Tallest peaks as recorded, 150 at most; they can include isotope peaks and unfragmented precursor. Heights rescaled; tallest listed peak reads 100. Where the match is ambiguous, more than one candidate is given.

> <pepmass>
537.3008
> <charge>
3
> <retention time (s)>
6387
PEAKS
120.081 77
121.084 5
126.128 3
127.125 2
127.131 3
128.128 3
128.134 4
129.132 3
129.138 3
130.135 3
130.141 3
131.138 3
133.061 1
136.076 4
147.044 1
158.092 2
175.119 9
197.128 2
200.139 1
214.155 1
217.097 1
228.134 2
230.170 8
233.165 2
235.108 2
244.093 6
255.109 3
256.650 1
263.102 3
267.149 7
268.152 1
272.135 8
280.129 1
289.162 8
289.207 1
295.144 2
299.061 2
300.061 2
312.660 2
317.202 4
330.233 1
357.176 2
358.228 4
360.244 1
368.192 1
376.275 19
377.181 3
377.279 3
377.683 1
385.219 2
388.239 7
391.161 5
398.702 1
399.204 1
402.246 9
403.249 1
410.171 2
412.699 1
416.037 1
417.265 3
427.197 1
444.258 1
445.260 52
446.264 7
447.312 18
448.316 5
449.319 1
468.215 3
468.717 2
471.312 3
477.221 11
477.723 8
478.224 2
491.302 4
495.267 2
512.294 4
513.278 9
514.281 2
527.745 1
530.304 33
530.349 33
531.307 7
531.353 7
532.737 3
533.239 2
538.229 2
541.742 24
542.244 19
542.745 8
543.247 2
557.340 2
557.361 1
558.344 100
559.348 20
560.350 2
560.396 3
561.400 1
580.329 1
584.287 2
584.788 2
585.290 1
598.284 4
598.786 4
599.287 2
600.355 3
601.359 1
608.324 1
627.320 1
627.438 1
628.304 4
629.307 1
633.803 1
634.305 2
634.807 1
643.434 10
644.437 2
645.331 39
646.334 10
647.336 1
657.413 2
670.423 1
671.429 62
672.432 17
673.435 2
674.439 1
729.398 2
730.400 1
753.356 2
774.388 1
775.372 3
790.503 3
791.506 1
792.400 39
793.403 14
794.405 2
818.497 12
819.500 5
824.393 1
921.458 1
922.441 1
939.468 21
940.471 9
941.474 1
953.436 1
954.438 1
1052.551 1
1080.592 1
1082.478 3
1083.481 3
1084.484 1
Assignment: (tmt)-SAGLLFFDQINR
How sure: 0.99
Alternative assignments: n/a
Mods: a TMT 6/10/11-plex tag on the N-terminus; Precursor mass error: -1.3 ppm; Cleavages seen: 11 of 11; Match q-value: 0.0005; Organism: Drosophila melanogaster
Interpreted peaks:
175.119 y1 +R
289.162 y2 +N
402.246 y3 +I
530.304 y4 +Q
645.331 y5 +D
792.400 y6 +F
939.468 y7 +F
1052.551 y8 +L
317.202 b1 +(tmt)-S
388.239 b2 +A
445.260 b3 +G
558.344 b4 +L
671.429 b5 +L
818.497 b6 +F
1080.592 b8 +FD
158.092 y1-NH3
272.135 y2-NH3
385.219 y3-NH3
512.294 y4-H2O
513.278 y4-NH3
627.320 y5-H2O
628.304 y5-NH3
774.388 y6-H2O
775.372 y6-NH3
921.458 y7-H2O
922.441 y7-NH3
289.207 a1
360.244 a2
417.265 a3
530.349 a4
643.434 a5
790.503 a6
200.139 IN-CO internal
228.134 IN internal
235.108 FD-CO internal
244.093 DQ internal
263.102 FD internal
267.149 FF-CO internal
295.144 FF internal
357.176 DQI internal
391.161 FDQ internal
410.171 FFD internal
538.229 FFDQ internal
120.081 immonium F
230.170 whole tag
126.128 tag reporter
127.125 tag reporter
127.131 tag reporter
128.128 tag reporter
128.134 tag reporter
129.132 tag reporter
129.138 tag reporter
130.135 tag reporter
130.141 tag reporter
131.138 tag reporter
121.084 immonium F isotope
268.152 FF-CO internal isotope
403.249 y3 isotope
446.264 b3 isotope
514.281 y4-NH3 isotope
531.307 y4 isotope
531.353 a4 isotope
559.348 b4 isotope
560.350 b4 2nd isotope
629.307 y5-NH3 isotope
644.437 a5 isotope
646.334 y5 isotope
647.336 y5 2nd isotope
672.432 b5 isotope
673.435 b5 2nd isotope
674.439 b5 3rd isotope
791.506 a6 isotope
793.403 y6 isotope
794.405 y6 2nd isotope
819.500 b6 isotope
940.471 y7 isotope
941.474 y7 2nd isotope

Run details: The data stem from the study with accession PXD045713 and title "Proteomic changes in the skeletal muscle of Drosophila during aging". The origin of the sample is Drosophila melanogaster. The sample: run type: fraction series; strain: w1118; material: thorax (skeletal muscle), male; mixed conditions: age 1 week and 8 weeks; fraction: 10. Protease: trypsin. Fragmentation was carried out by HCD, with Orbitrap Fusion as the instrument.